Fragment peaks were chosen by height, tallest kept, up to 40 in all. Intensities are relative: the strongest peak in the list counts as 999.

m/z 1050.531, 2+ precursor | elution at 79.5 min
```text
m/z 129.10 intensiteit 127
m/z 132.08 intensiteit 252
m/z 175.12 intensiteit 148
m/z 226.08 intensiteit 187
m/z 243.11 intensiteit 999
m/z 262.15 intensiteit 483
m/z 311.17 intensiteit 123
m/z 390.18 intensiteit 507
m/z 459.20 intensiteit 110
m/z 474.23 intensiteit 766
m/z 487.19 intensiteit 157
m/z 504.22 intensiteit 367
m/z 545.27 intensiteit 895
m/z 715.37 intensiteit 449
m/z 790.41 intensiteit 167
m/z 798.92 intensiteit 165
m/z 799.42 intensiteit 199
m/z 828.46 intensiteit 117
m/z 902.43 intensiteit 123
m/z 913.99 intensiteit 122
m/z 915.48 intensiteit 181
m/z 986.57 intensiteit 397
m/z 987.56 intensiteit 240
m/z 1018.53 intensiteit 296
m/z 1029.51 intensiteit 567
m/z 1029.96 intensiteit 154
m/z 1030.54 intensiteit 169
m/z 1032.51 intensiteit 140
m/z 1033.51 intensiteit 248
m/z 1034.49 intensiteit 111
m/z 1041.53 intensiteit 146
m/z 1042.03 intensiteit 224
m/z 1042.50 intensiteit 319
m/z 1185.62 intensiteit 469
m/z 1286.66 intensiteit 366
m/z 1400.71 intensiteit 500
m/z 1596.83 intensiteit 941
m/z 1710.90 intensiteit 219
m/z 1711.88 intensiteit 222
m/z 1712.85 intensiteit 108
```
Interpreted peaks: 243.11 is b2, 1596.83 is y16, 545.27 is y5, 474.23 is y4, 390.18 is b3, 1400.71 is y14, 262.15 is y2, 1185.62 is y12, 715.37 is y7, 504.22 is b4, 1286.66 is y13, 1042.03 is parent-H2O^2 M+1, 799.42 is y16^2 M+1, 226.08 is b2-NH3, 915.48 is y9, 790.41 is y16-NH3^2, 798.92 is y16^2, 487.19 is b4-NH3, 175.12 is y1, 1041.53 is parent-H2O^2, 311.17 is NPV internal, 828.46 is y8
ID: NQFNPVNTGVNSLGIAPDSR
ID confidence: 99%
PTMs: none | Molecular formula: C89H142N28O31 | Calculated mass: 2099.0396 Da | Share of listed intensity explained: 69% | Bond coverage: 13 of 19 | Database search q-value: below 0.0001 | Measured neutral mass: 2099.047 Da | Order not shown by the fragments: N1-Q2, P5-V6, G9-N11, G14-I15, P17-D18

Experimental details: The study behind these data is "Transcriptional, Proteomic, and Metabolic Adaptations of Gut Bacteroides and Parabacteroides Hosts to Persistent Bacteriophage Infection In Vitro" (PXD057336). Protease for the digest: trypsin. The spectra come from Orbitrap Exploris 480, and fragmentation was by HCD.